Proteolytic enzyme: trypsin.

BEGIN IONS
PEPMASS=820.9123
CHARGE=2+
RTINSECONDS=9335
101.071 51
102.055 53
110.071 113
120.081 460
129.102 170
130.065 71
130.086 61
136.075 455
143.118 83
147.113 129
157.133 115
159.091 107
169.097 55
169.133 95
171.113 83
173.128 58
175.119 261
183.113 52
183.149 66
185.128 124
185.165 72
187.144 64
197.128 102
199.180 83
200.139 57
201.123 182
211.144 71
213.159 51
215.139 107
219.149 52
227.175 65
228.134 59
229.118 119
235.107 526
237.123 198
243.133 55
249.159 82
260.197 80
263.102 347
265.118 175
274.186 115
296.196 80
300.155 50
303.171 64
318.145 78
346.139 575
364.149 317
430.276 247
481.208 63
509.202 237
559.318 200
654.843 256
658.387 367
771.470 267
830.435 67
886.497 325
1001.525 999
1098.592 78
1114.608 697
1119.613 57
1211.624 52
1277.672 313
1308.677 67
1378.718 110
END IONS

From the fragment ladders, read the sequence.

The neutral mass is 1639.810 Da for the 2+ precursor at m/z 820.9123.

The y ladder begins at 19.018 (water plus a proton) and is read from the C-terminus:
y1 175.119: +156.101 = R
y2 274.186: +99.067 = V
y(n) 430.276: +156.090 = a gap that fits R, or G + V (order open)
y(n) 559.318: +129.042 = E
y(n) 658.387: +99.069 = V
y(n) 771.470: +113.083 = L/I
y(n) 886.497: +115.027 = D
y(n) 1001.525: +115.028 = D
y(n) 1114.608: +113.083 = L/I
y(n) 1277.672: +163.064 = Y
y(n) 1378.718: +101.046 = T
Difference between MH+ and the last y ion: 262.10 = a gap that fits D + F, or M + M (order open)

b series, read from the N-terminus, beginning at a proton (1.007):
b2 263.102: +262.095 = a gap that fits D + F, or M + M (order open)
b3 364.149: +101.047 = T

What the steps support is [262.095]TYLDDLVE[156.090]VR; they leave the rest open. Each L may be isoleucine.

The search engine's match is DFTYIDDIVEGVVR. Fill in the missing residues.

262.095 = DF (calculated 262.095)
156.090 = GV (calculated 156.090)
The peptide's calculated mass is 1639.809 Da.

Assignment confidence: 99%
Annotation:
102.06	imm. E
120.08	imm. F
136.08	imm. Y
175.12	y1
185.17	internal IV-CO
201.12	internal ID-CO
213.16	internal IV
229.12	internal ID
235.11	a2
237.12	internal TY-CO
263.10	b2
265.12	internal TY
274.19	y2
346.14	b3-H2O
364.15	b3
430.28	y4
509.20	b4-H2O
559.32	y5
658.39	y6
771.47	y7
886.50	y8
1001.53	y9
1114.61	y10
1277.67	y11
1378.72	y12